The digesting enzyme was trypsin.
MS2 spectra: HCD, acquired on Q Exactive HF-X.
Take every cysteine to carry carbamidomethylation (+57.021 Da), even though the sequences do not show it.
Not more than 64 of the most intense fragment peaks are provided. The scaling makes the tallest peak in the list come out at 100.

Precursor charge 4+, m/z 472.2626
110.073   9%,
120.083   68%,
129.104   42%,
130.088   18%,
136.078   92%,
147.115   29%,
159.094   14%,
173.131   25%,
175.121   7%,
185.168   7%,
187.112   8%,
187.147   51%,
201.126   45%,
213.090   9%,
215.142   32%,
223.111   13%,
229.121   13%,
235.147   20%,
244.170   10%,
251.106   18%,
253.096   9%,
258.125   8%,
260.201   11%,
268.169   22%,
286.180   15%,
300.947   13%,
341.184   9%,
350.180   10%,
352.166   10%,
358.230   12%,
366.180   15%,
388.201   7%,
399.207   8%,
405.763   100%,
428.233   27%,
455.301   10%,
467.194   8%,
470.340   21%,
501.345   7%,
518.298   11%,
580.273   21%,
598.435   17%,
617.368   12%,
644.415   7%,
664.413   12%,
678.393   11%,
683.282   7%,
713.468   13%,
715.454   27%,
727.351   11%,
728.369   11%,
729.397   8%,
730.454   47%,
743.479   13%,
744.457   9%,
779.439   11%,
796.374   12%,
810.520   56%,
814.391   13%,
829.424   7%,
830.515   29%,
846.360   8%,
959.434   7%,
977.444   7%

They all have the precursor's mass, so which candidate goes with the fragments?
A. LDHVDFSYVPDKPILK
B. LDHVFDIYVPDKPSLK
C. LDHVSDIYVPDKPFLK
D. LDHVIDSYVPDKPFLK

A (LDHVDFSYVPDKPILK). b and y ions that find a matching peak: 14 for A, 5 for B, 4 for C and 4 for D.

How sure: very high, 99%
Fragment ions:
- 405.763: y7++
- 136.078: Y immonium
- 120.083: F immonium
- 810.520: y7+
- 187.147: y3++
- 201.126: a2+
- 129.104: y1-H2O+
- 147.115: y1+
- 470.340: y4+
- 580.273: b5+
- 251.106: int. SY
- 130.088: y1-NH3+
- 598.435: y5+
- 366.180: b3+
- 229.121: b2+
- 814.391: b7+
- 713.468: y6+
- 223.111: int. SY-CO
- 664.413: int. PDKPIL
- 796.374: b7-H2O+
- 260.201: y2+
- 727.351: b6+
- 352.166: int. DHV
- 455.301: y8++
- 213.090: int. PD
- 341.184: int. PDK
- 110.073: H immonium
- 253.096: int. DH
- 467.194: int. DHVD
- 959.434: b8-H2O+
- 977.444: b8+